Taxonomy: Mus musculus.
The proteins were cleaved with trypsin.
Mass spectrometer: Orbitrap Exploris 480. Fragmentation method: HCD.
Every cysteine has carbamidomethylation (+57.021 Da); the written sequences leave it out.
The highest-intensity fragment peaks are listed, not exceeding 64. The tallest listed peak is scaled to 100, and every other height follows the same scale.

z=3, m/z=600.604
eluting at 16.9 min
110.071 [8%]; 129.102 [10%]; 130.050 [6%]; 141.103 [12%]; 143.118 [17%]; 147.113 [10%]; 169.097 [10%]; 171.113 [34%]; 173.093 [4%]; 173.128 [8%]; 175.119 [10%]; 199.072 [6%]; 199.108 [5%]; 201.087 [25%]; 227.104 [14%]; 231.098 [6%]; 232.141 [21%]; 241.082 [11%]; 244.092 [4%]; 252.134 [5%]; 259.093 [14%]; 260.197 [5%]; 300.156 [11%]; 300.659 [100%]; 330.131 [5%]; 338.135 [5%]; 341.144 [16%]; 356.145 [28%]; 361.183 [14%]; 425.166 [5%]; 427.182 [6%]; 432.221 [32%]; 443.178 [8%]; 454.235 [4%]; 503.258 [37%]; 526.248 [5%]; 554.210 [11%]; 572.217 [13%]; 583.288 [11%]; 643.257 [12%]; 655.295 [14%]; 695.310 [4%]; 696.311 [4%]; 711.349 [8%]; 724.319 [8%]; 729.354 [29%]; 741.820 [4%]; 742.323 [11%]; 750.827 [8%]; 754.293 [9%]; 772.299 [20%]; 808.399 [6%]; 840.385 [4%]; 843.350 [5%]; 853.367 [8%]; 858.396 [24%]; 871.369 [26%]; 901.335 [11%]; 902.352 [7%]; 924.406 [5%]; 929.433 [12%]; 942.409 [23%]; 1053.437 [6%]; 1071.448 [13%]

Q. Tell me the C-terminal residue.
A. Residue: arginine (R).

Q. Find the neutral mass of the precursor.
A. With 1.00728 as the proton mass, (m/z − 1.00728) × 3 = 1798.790 Da.

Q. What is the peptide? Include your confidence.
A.
1. VAEPEESEAEEPAAEGR: 99%

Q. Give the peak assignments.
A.
mz,ion
141.103,int(PA-CO)
143.118,a(2)
169.097,int(PA)
171.113,b(2)
173.093,int(AE-CO)
175.119,y(1)
199.108,int(EP-CO)
201.087,int(AE)
227.104,int(EP)
231.098,int(EE-CO)
232.141,y(2)
241.082,int(EE-H2O)
252.134,y(5)^2
259.093,int(EE)
300.156,b(3)
300.659,y(6)^2
330.131,int(EAE)
338.135,int(EPE-H2O)
356.145,int(EPE)
361.183,y(3)
427.182,int(AEPE)
432.221,y(4)
443.178,int(PEES)
503.258,y(5)
526.248,b(5)
572.217,int(PEESE)
583.288,y(6)-NH3
643.257,int(PEESEA)
655.295,b(6)
711.349,y(7)-H2O
724.319,b(7)-H2O
729.354,y(7)
741.820,y(14)-H2O^2
742.323,b(7)
750.827,y(14)^2
840.385,y(8)-H2O
853.367,b(8)-H2O
858.396,y(8)
871.369,b(8)
929.433,y(9)
942.409,b(9)
1053.437,b(10)-H2O
1071.448,b(10)